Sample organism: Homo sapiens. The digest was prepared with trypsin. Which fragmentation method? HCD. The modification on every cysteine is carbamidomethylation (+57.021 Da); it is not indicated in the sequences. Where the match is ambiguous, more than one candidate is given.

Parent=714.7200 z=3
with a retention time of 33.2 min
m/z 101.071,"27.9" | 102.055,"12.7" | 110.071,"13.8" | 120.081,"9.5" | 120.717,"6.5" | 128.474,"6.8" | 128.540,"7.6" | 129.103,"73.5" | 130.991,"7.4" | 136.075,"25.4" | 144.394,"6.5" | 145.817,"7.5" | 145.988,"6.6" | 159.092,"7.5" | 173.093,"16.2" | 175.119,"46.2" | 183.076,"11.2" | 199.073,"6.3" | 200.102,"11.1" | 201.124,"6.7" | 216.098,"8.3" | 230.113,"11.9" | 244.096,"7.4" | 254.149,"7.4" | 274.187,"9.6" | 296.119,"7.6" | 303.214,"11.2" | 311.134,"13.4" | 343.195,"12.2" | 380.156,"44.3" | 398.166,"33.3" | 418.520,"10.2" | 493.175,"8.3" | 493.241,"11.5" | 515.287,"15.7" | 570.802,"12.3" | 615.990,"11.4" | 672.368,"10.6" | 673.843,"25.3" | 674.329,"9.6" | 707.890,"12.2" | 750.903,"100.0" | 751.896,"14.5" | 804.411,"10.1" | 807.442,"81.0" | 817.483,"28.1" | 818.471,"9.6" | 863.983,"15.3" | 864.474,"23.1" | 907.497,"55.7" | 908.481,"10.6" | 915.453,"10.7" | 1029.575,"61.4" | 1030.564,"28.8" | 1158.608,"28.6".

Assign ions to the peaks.
175.12  y1
303.21  y2
817.48  y6
1029.58  y8
515.29  y8 2+
1158.61  y9
750.90  y13 2+
807.44  y14 2+
863.98  y15 2+
907.50  y16 2+
672.37  y5-NH3
570.80  y9-H2O 2+
183.08  b2-H2O
311.13  b3-H2O
398.17  b4-H2O
102.06  a1
173.09  a2
200.10  internal-AQ
201.12  internal-SL
216.10  internal-QS
230.11  internal-SAA
343.20  internal-ISAA
101.07  immonium Q

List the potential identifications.
EAQSLISAAIEPDKKEEKR
Estimated confidence: high, 99%

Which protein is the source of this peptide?
Serine/arginine-rich splicing factor 11 (SRSF11, Q05519), residues 228 to 246.

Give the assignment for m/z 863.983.
The ion observed at m/z 863.983 is y15 2+. It represents the last 15 residues (LISAAIEPDKKEEKR), charge 2+.